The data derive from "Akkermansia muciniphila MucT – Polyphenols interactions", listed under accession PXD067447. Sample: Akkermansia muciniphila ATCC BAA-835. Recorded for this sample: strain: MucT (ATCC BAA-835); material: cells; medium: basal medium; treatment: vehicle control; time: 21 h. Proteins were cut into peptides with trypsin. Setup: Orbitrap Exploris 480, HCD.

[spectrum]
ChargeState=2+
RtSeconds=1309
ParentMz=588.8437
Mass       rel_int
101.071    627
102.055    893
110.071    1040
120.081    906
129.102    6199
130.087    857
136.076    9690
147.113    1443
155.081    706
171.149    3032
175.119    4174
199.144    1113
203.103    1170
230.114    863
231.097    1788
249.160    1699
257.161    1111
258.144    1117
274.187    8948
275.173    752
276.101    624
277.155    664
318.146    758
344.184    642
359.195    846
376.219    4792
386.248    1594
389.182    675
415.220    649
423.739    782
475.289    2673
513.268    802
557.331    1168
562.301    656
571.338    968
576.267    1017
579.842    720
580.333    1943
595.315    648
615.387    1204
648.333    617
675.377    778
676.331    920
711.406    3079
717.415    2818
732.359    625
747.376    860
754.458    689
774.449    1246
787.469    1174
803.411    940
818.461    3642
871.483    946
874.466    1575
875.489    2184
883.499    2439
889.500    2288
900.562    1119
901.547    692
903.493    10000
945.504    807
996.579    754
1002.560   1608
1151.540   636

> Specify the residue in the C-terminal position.
R (arginine).

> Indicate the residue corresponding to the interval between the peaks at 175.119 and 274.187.
Measured gap 99.068 versus residue mass 99.068: a match to valine (V).

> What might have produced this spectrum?
YLERIVEVR [99%]

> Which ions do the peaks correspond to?
  175.119 y1
  274.187 y2
  615.387 y5
  386.248 y6^2
  277.155 b2
  562.301 b4
  675.377 b5
  774.449 b6
  903.493 b7
  1002.560 b8
  257.161 y2-NH3
  754.458 y6-NH3
  883.499 y7-NH3
  996.579 y8-NH3
  249.160 a2
  579.842 prec-H2O^2
  580.333 prec-NH3^2
  102.055 imm. E
  136.076 imm. Y
Probably co-isolated: VVKTEPGYATELVTQK (3+, m/z 588.33): y1 147.113, b2 199.144, y2 275.173, y3 376.219, y4 475.289, b5 557.331, b7 711.406, y6 717.415, y7 818.461, b8 874.466, y8 889.500, b9 945.504